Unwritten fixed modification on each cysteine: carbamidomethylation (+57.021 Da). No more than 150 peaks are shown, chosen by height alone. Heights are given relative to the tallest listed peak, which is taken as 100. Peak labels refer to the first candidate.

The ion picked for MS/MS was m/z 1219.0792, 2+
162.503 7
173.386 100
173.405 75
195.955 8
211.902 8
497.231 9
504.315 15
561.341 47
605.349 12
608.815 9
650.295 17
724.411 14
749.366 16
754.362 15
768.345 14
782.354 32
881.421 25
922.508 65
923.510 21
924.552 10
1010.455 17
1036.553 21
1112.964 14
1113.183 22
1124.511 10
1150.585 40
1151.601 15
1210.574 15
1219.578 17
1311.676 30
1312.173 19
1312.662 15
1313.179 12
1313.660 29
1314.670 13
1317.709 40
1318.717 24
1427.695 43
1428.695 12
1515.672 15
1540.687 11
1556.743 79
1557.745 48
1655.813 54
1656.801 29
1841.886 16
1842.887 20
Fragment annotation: y4 at 504.315, y5 +G at 561.341, y6 +Y at 724.411, y8 +PT at 922.508, y9 +N at 1036.553, y10 +N at 1150.585, y11 +Y at 1313.660, y12 +N at 1427.695, y13 +E at 1556.743, y14 +V at 1655.813, y15 +W at 1841.886, b6 at 782.354, b7 +V at 881.421, b8 +E at 1010.455, b9 +N at 1124.511, b12 +YNN at 1515.672, a6 at 754.362, parent-NH3++ at 1210.574, y8 isotope at 923.510, y11 isotope at 1314.670, y12 isotope at 1428.695, y13 isotope at 1557.745, y15 isotope at 1842.887
Shortlist: {"LGFDYWVENYNNPTYGPLFK": 0.99}
PTMs: none
Chemical formula: C118H157N25O32
Explained intensity: 56%
Cleavages seen: 11 of 19
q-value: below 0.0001
Protein match: Periplasmic oligopeptide-binding protein (oppA, A0A0D8FXN5)
Organism: Ferrimicrobium acidiphilum
Cleavage: one end was not made by the enzyme

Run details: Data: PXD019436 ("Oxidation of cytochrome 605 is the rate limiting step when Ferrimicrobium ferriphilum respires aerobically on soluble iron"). The sample derives from Ferrimicrobium acidiphilum DSM 19497. Digestion enzyme: trypsin. Spectra were acquired by HCD fragmentation; the instrument was Orbitrap Fusion.